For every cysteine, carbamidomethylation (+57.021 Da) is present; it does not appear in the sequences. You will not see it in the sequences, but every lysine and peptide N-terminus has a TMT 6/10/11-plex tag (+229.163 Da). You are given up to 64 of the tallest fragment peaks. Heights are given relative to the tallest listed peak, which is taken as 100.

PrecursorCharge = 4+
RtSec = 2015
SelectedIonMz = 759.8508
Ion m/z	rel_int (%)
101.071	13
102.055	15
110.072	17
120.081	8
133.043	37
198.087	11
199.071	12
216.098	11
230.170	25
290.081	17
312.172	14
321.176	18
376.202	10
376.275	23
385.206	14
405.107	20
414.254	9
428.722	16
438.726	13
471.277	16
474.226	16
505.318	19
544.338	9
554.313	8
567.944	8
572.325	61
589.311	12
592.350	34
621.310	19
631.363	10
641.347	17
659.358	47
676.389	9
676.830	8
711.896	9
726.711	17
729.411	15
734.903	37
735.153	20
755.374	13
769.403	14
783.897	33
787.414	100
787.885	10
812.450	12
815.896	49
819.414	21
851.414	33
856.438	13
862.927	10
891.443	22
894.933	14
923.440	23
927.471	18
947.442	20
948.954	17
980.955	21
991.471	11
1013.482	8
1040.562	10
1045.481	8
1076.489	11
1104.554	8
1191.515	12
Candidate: PSGTSQCEDGSAGGFQHLDM[Oxidation]HSEK - 99%
Mods: oxidation on M20
Precursor mass error: -0.5 ppm
Intensity explained: 80%
Bonds covered: 19 of 23
Taxon: Mus musculus
Observed mass: 3035.374 Da
Residues whose order the peaks leave open: P1-S2, G13-Q16
Annotated peaks: immonium Q (101.071), immonium E (102.055), immonium H (110.072), immonium F (120.081), immonium C(cam) (133.043), internal SQ-H2O (198.087), internal SQ (216.098), cleaved tag (230.170), internal CE (290.081), y1 (376.275), internal CED (405.107), b2 (414.254), y5++ (438.726), b3 (471.277), y2 (505.318), b4-H2O (554.313), y13+++ (567.944), b4 (572.325), y8-CH4SO++ (589.311), y3 (592.350), y8++ (621.310), a5 (631.363), b5-H2O (641.347), b5 (659.358), y9-NH3++ (676.830), y4 (729.411), b6-H2O (769.403), y12-CH4SO++ (783.897), b6 (787.414), y5-CH4SO (812.450), y12++ (815.896), y13-CH4SO++ (819.414), y13++ (851.414), y14-CH4SO++ (862.927), y15-CH4SO++ (891.443), y14++ (894.933), y15++ (923.440), y6-CH4SO (927.471), b7 (947.442), y16-CH4SO++ (948.954), y16++ (980.955), y6 (991.471), y17-CH4SO++ (1013.482), y7-CH4SO (1040.562), y17++ (1045.481), b8 (1076.489), y7 (1104.554), b9 (1191.515)

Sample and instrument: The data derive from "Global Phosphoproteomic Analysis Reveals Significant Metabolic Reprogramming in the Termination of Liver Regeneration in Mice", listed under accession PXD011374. Biological source: Mus musculus. Protease for the digest: trypsin. Instrument: Q Exactive Plus, HCD.